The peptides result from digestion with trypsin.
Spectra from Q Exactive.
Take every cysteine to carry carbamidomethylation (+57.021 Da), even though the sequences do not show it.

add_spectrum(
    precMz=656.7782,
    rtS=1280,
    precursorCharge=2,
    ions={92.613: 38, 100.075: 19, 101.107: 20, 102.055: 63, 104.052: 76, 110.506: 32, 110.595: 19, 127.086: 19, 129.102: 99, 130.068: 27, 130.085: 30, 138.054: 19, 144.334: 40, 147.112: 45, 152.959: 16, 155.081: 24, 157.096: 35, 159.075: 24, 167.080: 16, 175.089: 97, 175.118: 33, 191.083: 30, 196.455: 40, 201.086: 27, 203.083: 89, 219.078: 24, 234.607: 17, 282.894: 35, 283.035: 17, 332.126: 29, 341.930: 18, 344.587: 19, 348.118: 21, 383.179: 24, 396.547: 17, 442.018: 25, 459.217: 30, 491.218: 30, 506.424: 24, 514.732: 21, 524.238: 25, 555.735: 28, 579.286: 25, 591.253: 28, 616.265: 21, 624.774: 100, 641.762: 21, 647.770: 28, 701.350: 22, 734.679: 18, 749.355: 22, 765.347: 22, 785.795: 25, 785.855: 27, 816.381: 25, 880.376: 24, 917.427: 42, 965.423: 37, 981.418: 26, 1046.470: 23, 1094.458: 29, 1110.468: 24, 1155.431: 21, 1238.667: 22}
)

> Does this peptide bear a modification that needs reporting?
Yes: oxidation on M9.

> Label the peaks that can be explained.
147.11 is y1 +K, 579.29 is y4 +RM[+15.9949]E, 765.35 is y6 +AD, 383.18 is y6(2+), 880.38 is y7 +D, 981.42 is y8 +T, 491.22 is y8(2+), 1110.47 is y9 +E, 555.74 is y9(2+), 591.25 is y10(2+) +A, 203.08 is b2 +MA, 332.13 is b3 +E, 129.10 is y1-18, 130.09 is y1-17, 701.35 is y6-64, 816.38 is y7-64, 917.43 is y8-64, 459.22 is y8-64(2+), 1046.47 is y9-64, 175.09 is a2, 624.77 is precursor-64(2+), 647.77 is precursor-18(2+), 101.11 is Imm-K, 102.06 is Imm-E, 104.05 is Imm-M

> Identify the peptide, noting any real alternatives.
1) MAETDADRM[+15.9949]EK [almost certain]

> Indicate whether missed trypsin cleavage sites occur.
The number of missed sites is 1: after R8.

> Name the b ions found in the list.
b2 and b3.